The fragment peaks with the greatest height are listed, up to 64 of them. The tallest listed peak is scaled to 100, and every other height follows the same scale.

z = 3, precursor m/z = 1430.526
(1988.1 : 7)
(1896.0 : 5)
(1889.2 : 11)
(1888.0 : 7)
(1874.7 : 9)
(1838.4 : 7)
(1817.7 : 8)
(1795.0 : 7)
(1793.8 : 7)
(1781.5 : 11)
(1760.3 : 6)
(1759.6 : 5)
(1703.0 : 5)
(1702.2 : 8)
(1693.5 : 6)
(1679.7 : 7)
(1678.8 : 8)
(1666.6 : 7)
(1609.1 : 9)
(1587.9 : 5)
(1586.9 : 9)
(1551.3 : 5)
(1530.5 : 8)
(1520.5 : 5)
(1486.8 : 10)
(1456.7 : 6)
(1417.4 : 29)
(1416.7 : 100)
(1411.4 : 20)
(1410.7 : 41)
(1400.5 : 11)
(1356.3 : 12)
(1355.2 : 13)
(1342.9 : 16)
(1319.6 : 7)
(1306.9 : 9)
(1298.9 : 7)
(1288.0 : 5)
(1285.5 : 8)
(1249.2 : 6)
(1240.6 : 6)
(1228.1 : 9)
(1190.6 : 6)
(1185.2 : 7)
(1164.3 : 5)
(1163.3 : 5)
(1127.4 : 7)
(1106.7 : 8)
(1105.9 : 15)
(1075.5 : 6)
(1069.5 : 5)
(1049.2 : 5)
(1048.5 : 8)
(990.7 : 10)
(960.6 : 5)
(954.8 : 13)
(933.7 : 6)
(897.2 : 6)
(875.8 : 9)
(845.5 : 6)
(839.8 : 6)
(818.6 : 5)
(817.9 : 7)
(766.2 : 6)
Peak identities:
- 954.8: y16++
- 1355.2: y23-H2O++
- 1306.9: b23++ or y22++
- 1874.7: b32++
- 1530.5: y13
- 1838.4: y31++
- 1319.6: b12
- 1075.5: b10
- 1249.2: y21++
- 845.5: b8
- 1896.0: y32++
- 1069.5: y18++
Potential peptides:
* LAADEDDDDDDEEDDDEDDDDDDFDDEEAEEK(+43.01)APVKK (confidence 20%)
* LAADEDDDDDDEEDDDEDDDDDDFDDEEAEEKAPVK(+43.01)K (confidence 10%)
Measured neutral mass: 4288.556 Da

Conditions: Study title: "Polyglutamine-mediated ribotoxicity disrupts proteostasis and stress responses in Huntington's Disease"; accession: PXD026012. Species in the dataset: Homo sapiens and Mus musculus. Polysome or detergent-resistant aggregate proteins precipitated with methanol-chloroform, reduced, alkylated and trypsin digested in urea. Peptides were separated by nanoLC on a C18 EASY-Spray column and analysed by data-dependent MS/MS on a Q Exactive Plus or Orbitrap Elite. The sample: method: CID, ion trap MS/MS peak list (MaxQuant). The digest was prepared with trypsin. Fragment tolerance: 0.5 m/z.